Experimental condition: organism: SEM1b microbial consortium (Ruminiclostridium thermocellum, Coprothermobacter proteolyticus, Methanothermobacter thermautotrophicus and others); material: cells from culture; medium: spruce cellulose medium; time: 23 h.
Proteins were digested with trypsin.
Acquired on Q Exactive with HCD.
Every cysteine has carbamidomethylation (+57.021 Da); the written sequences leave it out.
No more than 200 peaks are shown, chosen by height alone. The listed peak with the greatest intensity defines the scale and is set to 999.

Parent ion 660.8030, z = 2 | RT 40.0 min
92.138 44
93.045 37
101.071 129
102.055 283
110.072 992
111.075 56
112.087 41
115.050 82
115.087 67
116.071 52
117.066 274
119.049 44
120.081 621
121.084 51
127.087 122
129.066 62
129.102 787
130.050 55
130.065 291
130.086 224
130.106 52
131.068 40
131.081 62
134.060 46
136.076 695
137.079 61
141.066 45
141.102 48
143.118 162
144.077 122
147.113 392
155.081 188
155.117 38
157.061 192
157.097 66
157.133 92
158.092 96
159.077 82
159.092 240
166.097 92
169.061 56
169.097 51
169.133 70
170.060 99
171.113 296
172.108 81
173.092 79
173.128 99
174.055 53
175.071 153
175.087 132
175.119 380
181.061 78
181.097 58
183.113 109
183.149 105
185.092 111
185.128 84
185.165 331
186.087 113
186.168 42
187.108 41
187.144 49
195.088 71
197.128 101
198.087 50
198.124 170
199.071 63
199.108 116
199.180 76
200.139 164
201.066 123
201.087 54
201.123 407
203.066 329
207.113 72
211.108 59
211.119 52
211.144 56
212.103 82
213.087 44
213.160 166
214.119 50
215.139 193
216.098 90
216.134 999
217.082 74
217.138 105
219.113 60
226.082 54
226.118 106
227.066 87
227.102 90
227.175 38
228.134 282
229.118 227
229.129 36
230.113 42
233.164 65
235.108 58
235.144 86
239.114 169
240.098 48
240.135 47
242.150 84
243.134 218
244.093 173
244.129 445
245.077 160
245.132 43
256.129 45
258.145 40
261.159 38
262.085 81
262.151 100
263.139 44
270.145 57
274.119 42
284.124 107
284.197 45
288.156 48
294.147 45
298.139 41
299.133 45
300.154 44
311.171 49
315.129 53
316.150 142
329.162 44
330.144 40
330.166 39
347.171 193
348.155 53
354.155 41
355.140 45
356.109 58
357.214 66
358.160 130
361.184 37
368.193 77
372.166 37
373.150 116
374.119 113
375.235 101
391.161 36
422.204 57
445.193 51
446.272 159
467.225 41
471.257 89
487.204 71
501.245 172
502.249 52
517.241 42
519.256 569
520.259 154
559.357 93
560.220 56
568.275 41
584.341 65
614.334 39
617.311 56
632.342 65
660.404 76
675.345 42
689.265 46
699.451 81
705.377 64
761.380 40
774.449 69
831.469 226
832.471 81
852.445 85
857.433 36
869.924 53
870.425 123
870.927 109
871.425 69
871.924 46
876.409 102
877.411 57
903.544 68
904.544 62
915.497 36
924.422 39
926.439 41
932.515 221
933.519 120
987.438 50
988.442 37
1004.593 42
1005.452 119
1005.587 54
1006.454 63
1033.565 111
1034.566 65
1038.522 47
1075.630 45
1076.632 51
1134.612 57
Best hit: SDIEDELPGW(diox)K 40%; or none of these 60%
Observed mass: 1319.591 Da
What each peak is:
129.102,y(1)-H2O
519.256,y(4)
147.113,y(1)
203.066,b(2)
102.055,immonium E
159.092,immonium W
130.086,y(1)-NH3
347.171,y(2)-H2O
501.245,y(4)-H2O
520.259,y(4) iso1
175.071,a(2)
316.150,b(3)
1005.452,y(8)
876.409,y(7)
632.342,y(5)
1006.454,y(8) iso1
877.411,y(7) iso1
422.204,y(3)
560.220,b(5)
348.155,y(2)-NH3
502.249,y(4)-H2O iso1
445.193,b(4)
987.438,y(8)-H2O
288.156,a(3)
689.265,b(6)
298.139,b(3)-H2O
761.380,y(6)
988.442,y(8)-H2O iso1